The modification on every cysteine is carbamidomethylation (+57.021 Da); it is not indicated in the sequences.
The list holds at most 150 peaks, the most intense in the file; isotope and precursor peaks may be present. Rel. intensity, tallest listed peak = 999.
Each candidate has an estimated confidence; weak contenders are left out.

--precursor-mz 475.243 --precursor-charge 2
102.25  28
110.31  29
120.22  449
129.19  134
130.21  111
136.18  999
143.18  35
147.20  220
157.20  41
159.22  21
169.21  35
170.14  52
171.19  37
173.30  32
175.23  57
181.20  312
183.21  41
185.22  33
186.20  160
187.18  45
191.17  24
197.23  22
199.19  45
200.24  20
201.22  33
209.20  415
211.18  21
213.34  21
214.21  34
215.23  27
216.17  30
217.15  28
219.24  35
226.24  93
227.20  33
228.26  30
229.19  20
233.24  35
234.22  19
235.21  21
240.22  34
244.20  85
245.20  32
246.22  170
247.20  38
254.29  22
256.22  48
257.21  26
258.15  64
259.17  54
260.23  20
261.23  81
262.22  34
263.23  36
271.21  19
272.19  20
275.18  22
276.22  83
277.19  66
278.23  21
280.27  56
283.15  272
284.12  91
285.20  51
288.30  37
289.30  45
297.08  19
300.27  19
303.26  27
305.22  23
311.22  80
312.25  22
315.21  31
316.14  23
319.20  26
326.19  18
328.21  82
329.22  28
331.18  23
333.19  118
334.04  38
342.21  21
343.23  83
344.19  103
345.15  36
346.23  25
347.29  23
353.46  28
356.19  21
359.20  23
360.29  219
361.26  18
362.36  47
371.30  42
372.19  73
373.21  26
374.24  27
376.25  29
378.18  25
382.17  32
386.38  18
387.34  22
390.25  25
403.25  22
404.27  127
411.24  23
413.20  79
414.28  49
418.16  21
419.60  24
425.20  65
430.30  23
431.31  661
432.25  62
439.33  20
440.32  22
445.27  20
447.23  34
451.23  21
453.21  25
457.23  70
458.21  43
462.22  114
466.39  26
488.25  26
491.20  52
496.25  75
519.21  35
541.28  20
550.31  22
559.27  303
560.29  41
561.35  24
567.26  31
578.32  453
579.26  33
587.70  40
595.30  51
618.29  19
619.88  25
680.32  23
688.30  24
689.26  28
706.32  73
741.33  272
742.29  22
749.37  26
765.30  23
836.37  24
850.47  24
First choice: (-17.03)-QPYFANVK
Probability correct: 0.99
Modified residues: cyclisation to pyroglutamate on the N-terminus; Molecular formula: C46H64N10O12; Intensity explained: 46%; Bond coverage: 6 of 7; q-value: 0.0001
Ion assignments: immonium F 120.22, y1-18 129.19, immonium Y 136.18, y1 147.20, a2 181.20, b2-18 191.17, b2 209.20, y2 246.22, y3-17 343.23, a3 344.19, y3 360.29, y3 isotope 361.26, b3 372.19, b3 isotope 373.21, y4 431.31, y4 isotope 432.25, b4 519.21, y5 578.32, y5 isotope 579.26, y6 741.33, y6 isotope 742.29

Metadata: Organism: Salmonella phage SPN3US. Sample details: material: cells; medium: M9CA medium with glucose. enzyme=trypsin. Note that the instrument was Orbitrap Fusion Lumos. Fragment masses are of low resolution, good to about 0.5 m/z.